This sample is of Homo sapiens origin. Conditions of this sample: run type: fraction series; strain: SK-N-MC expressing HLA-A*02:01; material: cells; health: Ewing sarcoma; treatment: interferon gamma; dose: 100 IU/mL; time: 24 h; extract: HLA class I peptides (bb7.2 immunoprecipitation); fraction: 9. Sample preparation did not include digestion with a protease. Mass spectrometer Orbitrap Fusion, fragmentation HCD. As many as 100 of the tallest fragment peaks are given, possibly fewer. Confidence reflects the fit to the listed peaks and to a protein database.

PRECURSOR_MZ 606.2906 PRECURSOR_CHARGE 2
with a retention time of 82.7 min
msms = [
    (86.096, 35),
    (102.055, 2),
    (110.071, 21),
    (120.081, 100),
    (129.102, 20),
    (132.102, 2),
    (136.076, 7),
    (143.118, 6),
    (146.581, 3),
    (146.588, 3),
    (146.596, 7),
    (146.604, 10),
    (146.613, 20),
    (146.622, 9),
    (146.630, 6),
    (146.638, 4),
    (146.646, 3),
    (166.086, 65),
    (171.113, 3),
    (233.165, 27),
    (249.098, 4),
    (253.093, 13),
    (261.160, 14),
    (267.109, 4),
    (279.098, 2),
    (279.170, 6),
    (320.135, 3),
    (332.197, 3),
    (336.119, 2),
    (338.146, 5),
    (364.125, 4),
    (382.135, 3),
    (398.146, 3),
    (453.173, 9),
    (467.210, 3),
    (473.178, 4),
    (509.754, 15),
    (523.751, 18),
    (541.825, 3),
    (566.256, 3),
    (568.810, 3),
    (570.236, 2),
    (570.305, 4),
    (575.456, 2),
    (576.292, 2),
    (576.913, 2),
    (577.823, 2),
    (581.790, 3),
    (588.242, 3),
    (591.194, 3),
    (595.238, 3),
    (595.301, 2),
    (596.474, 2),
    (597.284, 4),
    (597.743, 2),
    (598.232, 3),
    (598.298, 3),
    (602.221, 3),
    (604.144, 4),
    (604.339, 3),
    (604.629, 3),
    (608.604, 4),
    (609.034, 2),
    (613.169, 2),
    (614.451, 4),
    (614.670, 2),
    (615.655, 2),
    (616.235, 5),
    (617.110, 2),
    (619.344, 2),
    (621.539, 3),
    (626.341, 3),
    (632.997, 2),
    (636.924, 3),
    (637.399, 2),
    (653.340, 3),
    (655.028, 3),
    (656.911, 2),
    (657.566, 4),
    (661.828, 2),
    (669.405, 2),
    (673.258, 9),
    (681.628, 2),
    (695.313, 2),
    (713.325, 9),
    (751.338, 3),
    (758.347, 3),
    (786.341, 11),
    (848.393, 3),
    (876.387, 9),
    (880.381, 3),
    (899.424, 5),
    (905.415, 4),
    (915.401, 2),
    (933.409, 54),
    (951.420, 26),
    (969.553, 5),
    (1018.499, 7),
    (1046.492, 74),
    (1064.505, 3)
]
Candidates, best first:
1. FLAEHDYGLF (0.99)
Calculated mass: 1210.5659 Da; Precursor error: +0.6 ppm; Matched intensity: 70%; Cleavages seen: 9 of 9; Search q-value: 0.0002; Precursor neutral mass: 1210.567 Da
Matched peaks:
immonium L/I 86.096
immonium E 102.055
immonium H 110.071
immonium F 120.081
immonium Y 136.076
GL-CO internal 143.118
y1+ 166.086
GL internal 171.113
a2+ 233.165
EH-H2O internal 249.098
HD internal 253.093
b2+ 261.160
EH internal 267.109
DY internal 279.098
y2+ 279.170
AEH-H2O internal 320.135
b3+ 332.197
DYG internal 336.119
AEH internal 338.146
EHD-H2O internal 364.125
EHD internal 382.135
AEHD internal 453.173
b8++ 467.210
HDYG internal 473.178
b9++ 523.751
a5+ 570.305
parent-H2O++ 597.284
b5+ 598.298
b6-H2O+ 695.313
b6+ 713.325
y6+ 751.338
a7+ 848.393
b7+ 876.387
y7+ 880.381
a8+ 905.415
b8-H2O+ 915.401
b8+ 933.409
y8+ 951.420
a9+ 1018.499
b9+ 1046.492
y9+ 1064.505